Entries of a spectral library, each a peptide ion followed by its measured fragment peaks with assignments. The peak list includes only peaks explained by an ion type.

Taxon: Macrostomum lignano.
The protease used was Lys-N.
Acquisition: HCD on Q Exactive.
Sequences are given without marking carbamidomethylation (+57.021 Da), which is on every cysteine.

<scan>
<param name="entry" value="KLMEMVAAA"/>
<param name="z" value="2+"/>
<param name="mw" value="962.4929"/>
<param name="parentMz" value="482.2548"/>
<moz>102.056 104.053 143.082 161.092 214.192 232.130 242.187 302.154 342.149 355.217 360.159 373.227 374.175 392.131 431.196 484.261 491.200 502.269 505.215 605.315 615.300 633.311 704.383 714.370 732.380 775.427 785.402 803.417 874.457</moz>
<RelativeIntensity>6.2 26.1 49.9 100.0 6.0 7.7 4.1 5.6 5.8 7.5 9.0 9.8 10.4 22.5 7.6 6.7 13.4 22.1 5.7 5.3 8.7 62.9 9.3 7.1 61.3 11.3 5.5 45.8 5.4</RelativeIntensity>
<ann>"immonium E" "immonium M" "y2-H2O+" "y2+" "a2+" "y3+" "b2+" "internal MVA" "internal EMV-H2O" "b3-H2O+" "internal EMV" "b3+" "internal LME" "internal MEM" "internal EMVA" "b4-H2O+" "internal MEMV" "b4+" "internal LMEM" "a5+" "b5-H2O+" "b5+" "a6+" "b6-H2O+" "b6+" "a7+" "b7-H2O+" "b7+" "b8+"</ann>
</scan>
Certainty: 99%

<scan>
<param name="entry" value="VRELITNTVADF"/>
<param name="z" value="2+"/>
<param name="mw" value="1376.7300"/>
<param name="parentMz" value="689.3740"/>
<moz>102.056 120.081 143.118 159.077 166.087 171.113 173.129 183.113 187.072 197.129 198.088 201.124 215.139 216.098 239.151 243.134 256.177 263.103 281.113 286.140 299.135 317.146 352.151 385.220 404.738 413.743 455.262 464.267 470.309 498.304 583.394 611.389 694.427 712.436 826.480 899.533 909.517 927.528 998.601 1026.596 1069.639 1097.634 1212.660</moz>
<RelativeIntensity>21.4 87.1 4.5 15.7 100.0 7.9 11.5 4.6 30.7 6.3 17.4 13.7 12.3 18.1 6.3 9.0 5.3 12.2 55.0 8.4 19.4 7.8 7.5 7.3 4.5 5.2 39.6 28.2 4.9 15.3 14.2 51.9 6.5 22.1 30.6 23.6 40.4 56.4 35.7 24.9 21.0 22.2 19.7</RelativeIntensity>
<ann>"immonium E" "immonium F" "internal VA-CO" "internal AD-CO" "y1+" "internal VA" "internal TV-CO" "internal TV-H2O" "internal AD" "internal IT-H2O" "internal TN-H2O" "internal TV" "internal IT" "internal TN" "b2-NH3+" "internal EL" "b2+" "y2-H2O+" "y2+" "internal VAD" "internal TNT-H2O" "internal TNT" "y3+" "b3+" "b7-H2O++" "b7++" "b8-H2O++" "b8++" "a4+" "b4+" "a5+" "b5+" "b6-H2O+" "b6+" "b7+" "a8+" "b8-H2O+" "b8+" "a9+" "b9+" "a10+" "b10+" "b11+"</ann>
</scan>
Certainty: 99%

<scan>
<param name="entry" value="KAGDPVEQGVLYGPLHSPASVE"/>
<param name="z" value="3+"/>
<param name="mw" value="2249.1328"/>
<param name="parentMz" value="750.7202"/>
<moz>101.072 102.056 110.072 130.050 136.076 141.103 148.061 155.082 159.113 169.098 169.134 186.088 187.108 197.129 200.140 225.099 226.119 240.098 240.135 244.093 247.129 256.130 258.109 326.170 372.188 405.225 435.237 441.721 454.230 491.255 502.251 547.797 568.306 610.322 697.355 726.339 825.410 831.439 874.954 882.434 936.482 953.509 959.000 981.502 993.507 1002.516 1094.588 1156.565 1257.650 1524.811</moz>
<RelativeIntensity>10.8 24.7 48.2 31.7 100.0 7.1 92.3 6.0 21.0 7.5 13.8 5.2 16.7 11.3 5.2 10.3 5.8 7.1 4.9 4.8 35.2 6.7 5.0 9.2 47.8 6.1 7.0 22.6 5.0 12.5 10.0 5.9 12.6 6.8 12.9 7.3 8.7 8.1 17.1 36.4 13.5 4.8 7.8 39.0 38.4 5.4 24.5 12.7 7.1 6.1</RelativeIntensity>
<ann>"immonium Q" "immonium E" "immonium H" "y1-H2O+" "immonium Y" "internal PA-CO" "y1+" "internal GP" "internal SV-CO" "internal PA" "internal PV-CO" "internal QG" "internal SV" "internal PV" "b2+" "internal HS" "b5-H2O++" "internal EQ-H2O" "b3-NH3+" "internal AGD" "y2+" "internal SPA" "internal EQ" "internal PVE" "b4+" "internal GPLH" "internal PLHS" "b9++" "internal PVEQ" "b10++" "y5+" "b11++" "b6+" "internal PVEQGV" "b7+" "y7+" "b8+" "b16++" "b17++" "b9+" "y9+" "a10+" "b19++" "b10+" "y10+" "b20++" "b11+" "y11+" "b12+" "b15+"</ann>
</scan>
Certainty: 99%

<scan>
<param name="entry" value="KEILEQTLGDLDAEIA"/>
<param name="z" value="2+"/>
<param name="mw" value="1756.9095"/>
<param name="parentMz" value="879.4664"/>
<moz>101.072 102.056 159.077 173.092 187.072 187.144 197.129 201.087 201.124 203.140 212.104 215.140 225.124 229.119 230.113 240.099 240.135 243.134 258.109 258.145 286.140 300.155 314.171 316.114 344.145 353.219 356.218 371.193 371.229 387.187 401.167 415.182 429.198 469.273 472.241 484.314 564.302 613.358 620.844 669.353 678.358 713.873 723.403 741.415 824.455 825.445 842.466 937.544 955.548 1012.572 1109.588 1127.596 1240.682 1355.706 1426.745 1537.765 1538.775 1555.789</moz>
<RelativeIntensity>15.3 44.2 25.9 9.2 40.9 12.8 48.6 58.7 14.9 100.0 14.6 39.9 20.8 37.6 9.6 9.4 25.5 36.5 14.7 25.6 29.6 16.0 19.9 45.6 14.3 13.7 7.7 9.8 53.6 11.6 51.6 9.0 19.1 9.7 9.1 54.5 22.6 51.2 10.8 14.6 30.8 8.3 8.2 33.5 17.6 10.9 46.0 18.5 74.9 18.9 9.9 76.2 26.3 36.3 21.2 8.1 8.7 49.2</RelativeIntensity>
<ann>"immonium Q" "immonium E" "internal DA-CO" "internal AE-CO" "internal DA" "internal TL-CO" "internal TL-H2O" "internal AE" "internal DL-CO" "y2+" "internal QT-H2O" "internal TL" "internal EI-H2O" "internal DL" "internal QT" "internal EQ-H2O" "b2-H2O+" "internal EI" "internal EQ" "b2+" "internal LGD" "internal LDA" "y3-H2O+" "internal DAE" "internal DLD" "b3-H2O+" "internal EIL" "internal LEQ" "b3+" "internal TLGD" "internal GDLD" "internal DLDA" "internal LDAE" "b8-H2O++" "internal LEQT" "b4+" "b10++" "b5+" "b11++" "b12-H2O++" "b12++" "b13++" "b6-H2O+" "b6+" "b7-H2O+" "b7-NH3+" "b7+" "b8-H2O+" "b8+" "b9+" "b10-H2O+" "b10+" "b11+" "b12+" "b13+" "b14-H2O+" "b14-NH3+" "b14+"</ann>
</scan>
Certainty: 99%